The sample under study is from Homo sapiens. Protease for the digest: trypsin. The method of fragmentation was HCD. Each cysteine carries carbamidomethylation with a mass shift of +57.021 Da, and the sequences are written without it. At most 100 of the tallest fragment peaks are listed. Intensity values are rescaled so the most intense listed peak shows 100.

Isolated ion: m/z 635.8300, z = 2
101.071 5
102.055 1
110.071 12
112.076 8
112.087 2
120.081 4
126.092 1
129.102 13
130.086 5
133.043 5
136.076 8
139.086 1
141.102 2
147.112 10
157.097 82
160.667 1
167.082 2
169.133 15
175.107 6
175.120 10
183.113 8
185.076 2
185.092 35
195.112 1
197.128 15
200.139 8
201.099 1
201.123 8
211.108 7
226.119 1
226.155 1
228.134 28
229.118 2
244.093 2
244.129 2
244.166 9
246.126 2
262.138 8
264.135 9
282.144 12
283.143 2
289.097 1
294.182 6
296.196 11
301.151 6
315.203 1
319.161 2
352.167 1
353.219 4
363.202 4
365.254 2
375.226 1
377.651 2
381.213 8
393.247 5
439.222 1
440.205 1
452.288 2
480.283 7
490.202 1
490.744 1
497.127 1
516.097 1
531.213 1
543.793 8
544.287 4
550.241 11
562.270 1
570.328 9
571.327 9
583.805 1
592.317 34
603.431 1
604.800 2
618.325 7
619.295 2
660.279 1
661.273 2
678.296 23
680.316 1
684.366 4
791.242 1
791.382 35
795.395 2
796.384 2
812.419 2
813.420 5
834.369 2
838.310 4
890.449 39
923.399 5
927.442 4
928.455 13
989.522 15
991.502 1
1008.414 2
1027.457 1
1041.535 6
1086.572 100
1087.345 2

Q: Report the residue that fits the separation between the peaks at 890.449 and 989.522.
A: The peaks are 99.073 apart, matching valine (V) with residue mass 99.068.

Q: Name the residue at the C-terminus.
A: It is arginine (R).

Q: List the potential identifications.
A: SPPVVIQCQSR (confidence 99%)

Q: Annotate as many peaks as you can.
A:
  101.071 Q immonium
  112.087 R-NH3 immonium
  133.043 C(cam) immonium
  157.097 a2
  167.082 b2-H2O
  169.133 int(PV-CO)
  175.120 y1
  185.092 b2
  195.112 int(PP)
  197.128 int(PV)
  264.135 b3-H2O
  282.144 b3
  289.097 int(QC)
  294.182 int(PPV)
  296.196 int(PVV)
  353.219 a4
  363.202 b4-H2O
  381.213 b4
  393.247 int(PPVV)
  452.288 a5
  480.283 b5
  543.793 y9++
  550.241 y4
  583.805 y10-NH3++
  592.317 y10++
  660.279 y5-H2O
  661.273 y5-NH3
  678.296 y5
  791.382 y6
  890.449 y7
  989.522 y8
  991.502 b9-H2O
  1086.572 y9

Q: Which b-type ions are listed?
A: b2, b3, b4 and b5.